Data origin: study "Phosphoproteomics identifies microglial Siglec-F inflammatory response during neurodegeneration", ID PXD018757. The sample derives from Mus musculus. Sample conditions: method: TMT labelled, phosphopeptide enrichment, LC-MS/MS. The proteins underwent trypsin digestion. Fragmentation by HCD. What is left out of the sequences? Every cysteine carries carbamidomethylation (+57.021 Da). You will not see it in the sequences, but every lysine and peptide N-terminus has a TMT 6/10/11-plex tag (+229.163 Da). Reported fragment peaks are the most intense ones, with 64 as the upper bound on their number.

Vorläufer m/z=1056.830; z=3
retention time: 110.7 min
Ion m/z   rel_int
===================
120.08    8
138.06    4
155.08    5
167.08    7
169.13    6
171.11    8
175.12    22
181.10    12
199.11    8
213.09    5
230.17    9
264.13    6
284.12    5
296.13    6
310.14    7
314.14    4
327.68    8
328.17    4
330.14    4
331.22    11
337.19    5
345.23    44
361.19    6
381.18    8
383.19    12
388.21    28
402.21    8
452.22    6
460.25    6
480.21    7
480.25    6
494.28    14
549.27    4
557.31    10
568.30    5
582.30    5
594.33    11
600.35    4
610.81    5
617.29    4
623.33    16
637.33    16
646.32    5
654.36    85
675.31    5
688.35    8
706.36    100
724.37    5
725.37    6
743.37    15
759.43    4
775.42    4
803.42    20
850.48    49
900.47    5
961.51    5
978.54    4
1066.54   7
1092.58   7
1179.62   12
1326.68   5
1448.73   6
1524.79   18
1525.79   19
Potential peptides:
* TYET[Phospho]PPPS[Phospho]PGLDPTFSNQPVPPDAVR | confident
PTMs: phosphorylation on T4 and phosphorylation on S8 | Monoisotopic mass: 3167.4457 Da | Backbone bonds with an ion: 14 of 25 | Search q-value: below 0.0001 | Neutral mass: 3167.468 Da | Order taken from the database: T4-D12, P13-T14, P19-V20, A24-V25
Peak labels: imm F (120.08), PG internal (155.08), GL internal (171.11), y1 (175.12), PT-H2O internal (181.10), PT internal (199.11), DP internal (213.09), whole tag (230.17), PDA internal (284.12), DPT-H2O internal (296.13), PPD internal (310.14), DPT internal (314.14), y6++ (327.68), SNQ internal (330.14), b1 (331.22), y3 (345.23), PPDA internal (381.18), PGLD internal (383.19), y4 (460.25), PGLDP internal (480.25), b2 (494.28), y5 (557.31), b3 (623.33), y6-NH3 (637.33), y6 (654.36), PTFSNQ internal (675.31), b4-H3PO4 (706.36), b5-H3PO4 (803.42), y8 (850.48), b6-H3PO4 (900.47), y9-NH3 (961.51), y9 (978.54), y10 (1092.58), y11 (1179.62), y12 (1326.68), y14 (1524.79), y14 13C (1525.79)